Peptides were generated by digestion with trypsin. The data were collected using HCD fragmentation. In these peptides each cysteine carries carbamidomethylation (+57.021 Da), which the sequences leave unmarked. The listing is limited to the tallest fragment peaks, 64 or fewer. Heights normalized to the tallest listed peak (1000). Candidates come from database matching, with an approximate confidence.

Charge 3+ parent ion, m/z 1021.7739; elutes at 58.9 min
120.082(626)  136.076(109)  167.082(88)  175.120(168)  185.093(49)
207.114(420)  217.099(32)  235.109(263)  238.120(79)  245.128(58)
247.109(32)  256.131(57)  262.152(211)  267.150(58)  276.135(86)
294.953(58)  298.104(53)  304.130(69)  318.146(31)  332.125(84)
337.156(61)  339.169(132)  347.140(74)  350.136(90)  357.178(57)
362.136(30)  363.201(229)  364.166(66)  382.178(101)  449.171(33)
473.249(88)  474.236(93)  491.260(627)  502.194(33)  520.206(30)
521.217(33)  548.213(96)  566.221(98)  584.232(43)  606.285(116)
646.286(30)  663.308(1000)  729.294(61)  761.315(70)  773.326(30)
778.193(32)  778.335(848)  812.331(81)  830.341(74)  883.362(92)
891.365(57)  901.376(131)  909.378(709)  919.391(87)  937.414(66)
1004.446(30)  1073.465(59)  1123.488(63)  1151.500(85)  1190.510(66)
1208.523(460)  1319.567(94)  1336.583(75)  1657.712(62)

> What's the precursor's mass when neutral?
3062.300 Da, calculated as (m/z − 1.00728) × 3.

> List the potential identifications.
SFFSN[+0.9840]YTAPSATMSSFQGELMDGDQTSR, near certain, 99%

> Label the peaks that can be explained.
175.120,y1
262.152,y2
363.201,y3
491.260,y4
606.285,y5
663.308,y6
778.335,y7
909.378,y8
1151.500,y10
1208.523,y11
1336.583,y12
1657.712,y15
235.109,b2
382.178,b3
584.232,b5
919.391,b8
245.128,y2-NH3
473.249,y4-H2O
474.236,y4-NH3
646.286,y6-NH3
761.315,y7-NH3
891.365,y8-H2O
1004.446,y9-H2O
1190.510,y11-H2O
1319.567,y12-NH3
217.099,b2-H2O
364.166,b3-H2O
566.221,b5-H2O
729.294,b6-H2O
830.341,b7-H2O
901.376,b8-H2O
207.114,a2
167.082,internal PS-H2O
185.093,internal PS
238.120,internal APS-H2O
256.131,internal APS
276.135,internal FQ
332.125,internal FSN[+0.9840]-H2O
350.136,internal FSN[+0.9840]
357.178,internal TAPS
120.082,imm. F
136.076,imm. Y

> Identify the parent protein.
E3 ubiquitin-protein ligase RNF34 (RNF34, Q969K3), residues 178 to 205.